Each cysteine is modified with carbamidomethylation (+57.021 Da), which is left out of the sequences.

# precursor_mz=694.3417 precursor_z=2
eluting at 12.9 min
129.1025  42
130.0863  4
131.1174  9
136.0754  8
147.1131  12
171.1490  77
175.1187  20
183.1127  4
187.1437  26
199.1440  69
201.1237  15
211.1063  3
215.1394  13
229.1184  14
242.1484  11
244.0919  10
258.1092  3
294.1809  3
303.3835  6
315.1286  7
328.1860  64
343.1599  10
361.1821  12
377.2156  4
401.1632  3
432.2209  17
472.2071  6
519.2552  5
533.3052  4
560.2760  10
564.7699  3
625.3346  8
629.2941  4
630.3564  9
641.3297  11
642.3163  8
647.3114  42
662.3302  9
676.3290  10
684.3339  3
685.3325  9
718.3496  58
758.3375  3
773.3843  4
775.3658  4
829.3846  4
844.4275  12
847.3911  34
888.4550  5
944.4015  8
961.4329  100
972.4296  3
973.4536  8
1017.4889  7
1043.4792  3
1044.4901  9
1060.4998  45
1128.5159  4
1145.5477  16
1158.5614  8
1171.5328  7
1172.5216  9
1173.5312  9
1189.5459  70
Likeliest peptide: VVEVNEASQAGER - 99%
Modified residues: none
Elemental formula: C56H94N18O23
Calculated mass: 1386.6739 Da
Error: -3.7 ppm
Share of listed intensity explained: 71%
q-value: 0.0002
Measured neutral mass: 1386.669 Da
Peak assignments:
175.12  y1
361.18  y3
432.22  y4
560.28  y5
647.31  y6
718.35  y7
847.39  y8
961.43  y9
1060.50  y10
1189.55  y11
199.14  b2
328.19  b3
629.29  y6-H2O
829.38  y8-H2O
944.40  y9-NH3
1043.48  y10-NH3
1171.53  y11-H2O
1172.52  y11-NH3
171.15  a2
685.33  precursor-H2O²⁺
201.12  VE-CO internal
211.11  VE-H2O internal
229.12  VE internal
244.09  NE internal
258.11  AGE internal
315.13  NEA internal
343.16  EVN internal
472.21  EVNE internal
1173.53  y11-NH3 iso1

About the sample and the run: Digest: trypsin. Fragmentation was done with HCD.